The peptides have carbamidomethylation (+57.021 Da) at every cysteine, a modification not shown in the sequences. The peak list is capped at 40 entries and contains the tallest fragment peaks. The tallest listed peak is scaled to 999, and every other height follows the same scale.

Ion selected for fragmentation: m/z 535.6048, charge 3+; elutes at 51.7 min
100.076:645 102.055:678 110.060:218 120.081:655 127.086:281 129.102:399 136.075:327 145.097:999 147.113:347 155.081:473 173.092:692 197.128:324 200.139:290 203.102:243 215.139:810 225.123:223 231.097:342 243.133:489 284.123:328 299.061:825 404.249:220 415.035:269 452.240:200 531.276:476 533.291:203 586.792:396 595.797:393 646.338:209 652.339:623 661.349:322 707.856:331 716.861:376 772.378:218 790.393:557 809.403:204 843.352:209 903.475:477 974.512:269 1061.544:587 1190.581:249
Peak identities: 147.113 y_1 +K | 404.249 y_3 +KE | 533.291 y_4 +E | 661.349 y_5 +Q | 790.393 y_6 +E | 903.475 y_7 +L | 452.240 y_7²⁺ | 974.512 y_8 +A | 1061.544 y_9 +S | 531.276 y_9²⁺ | 1190.581 y_10 +E | 595.797 y_10²⁺ | 652.339 y_11²⁺ +L | 716.861 y_12²⁺ +E | 173.092 b_2 +AT | 129.102 y_1-H2O | 772.378 y_6-H2O | 586.792 y_10-H2O²⁺ | 707.856 y_12-H2O²⁺ | 155.081 b_2-H2O | 284.123 b_3-H2O | 145.097 a_2 | 203.102 int. TE-CO | 215.139 int. EL-CO | 225.123 int. EL-H2O | 231.097 int. TE | 243.133 int. EL | 102.055 imm(E)
First choice: ATELESALEQEKEK (confidence 99%)
PTMs: none; Elemental formula: C67H113N17O28; Precursor mass error: -0.9 ppm; Cleavages seen: 11 of 13; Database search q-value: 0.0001; Protein match: Uncharacterized protein (AXG93_2189s1310, A0A176WQV7); Location: 216-229; Organism: Marchantia polymorpha; Measured neutral mass: 1603.793 Da

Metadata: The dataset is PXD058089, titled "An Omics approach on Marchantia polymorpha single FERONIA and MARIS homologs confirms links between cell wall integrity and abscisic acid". Sample from Marchantia polymorpha. Experimental condition: run type: fraction series; material: thallus with rhizoids; pooled conditions: Tak-1, Tak-2, Mpfer-1, Mpmri-1; extract: strong cation exchange fractionation; fraction: SCX fraction 6. The digesting enzyme was trypsin. The measurements used Q Exactive Plus as the mass spectrometer and HCD for fragmentation.